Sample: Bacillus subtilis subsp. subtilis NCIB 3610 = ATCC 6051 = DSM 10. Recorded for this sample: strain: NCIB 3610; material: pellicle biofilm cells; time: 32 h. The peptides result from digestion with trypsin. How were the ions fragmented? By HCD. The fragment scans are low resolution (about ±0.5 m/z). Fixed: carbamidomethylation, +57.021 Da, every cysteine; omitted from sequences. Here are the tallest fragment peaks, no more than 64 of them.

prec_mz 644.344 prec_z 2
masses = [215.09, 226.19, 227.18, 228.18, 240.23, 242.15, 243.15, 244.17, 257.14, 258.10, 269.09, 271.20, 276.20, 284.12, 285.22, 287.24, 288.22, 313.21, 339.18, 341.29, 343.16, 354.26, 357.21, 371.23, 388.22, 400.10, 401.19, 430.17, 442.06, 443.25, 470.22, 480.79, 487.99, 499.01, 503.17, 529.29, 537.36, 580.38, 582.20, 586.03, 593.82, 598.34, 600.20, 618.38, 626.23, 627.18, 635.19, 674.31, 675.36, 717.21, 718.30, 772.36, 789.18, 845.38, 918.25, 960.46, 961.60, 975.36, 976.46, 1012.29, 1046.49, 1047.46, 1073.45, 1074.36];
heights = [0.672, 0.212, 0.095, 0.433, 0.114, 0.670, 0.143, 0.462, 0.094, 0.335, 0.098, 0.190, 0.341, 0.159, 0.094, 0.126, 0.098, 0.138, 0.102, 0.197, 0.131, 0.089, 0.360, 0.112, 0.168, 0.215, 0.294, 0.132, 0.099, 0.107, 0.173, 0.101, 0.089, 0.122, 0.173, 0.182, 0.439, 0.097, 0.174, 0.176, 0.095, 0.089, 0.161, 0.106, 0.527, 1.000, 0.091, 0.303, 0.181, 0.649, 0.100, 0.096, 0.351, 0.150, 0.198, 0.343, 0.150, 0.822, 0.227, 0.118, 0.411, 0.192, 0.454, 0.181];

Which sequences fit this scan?
TIIDKPQTDEK (prob. 0.99)

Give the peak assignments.
* 215.09 = b2
* 717.21 = y6
* 1073.45 = y9
* 537.36 = y9^2+
* 960.46 = y8
* 276.20 = y2
* 1074.36 = y9 iso1
* 845.38 = y7
* 961.60 = y8 iso1
* 443.25 = b4
* 480.79 = y8^2+
* 718.30 = y6 iso1
* 593.82 = y10^2+
* 635.19 = parent-H2O^2+

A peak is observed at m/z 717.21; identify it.
What appears at m/z 717.21 is y6, namely the last 6 residues (PQTDEK), charge 1+.

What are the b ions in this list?
b2 and b4.

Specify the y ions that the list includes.
y2, y6, y7, y8, y9 and y10.

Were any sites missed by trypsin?
Missed sites: 0.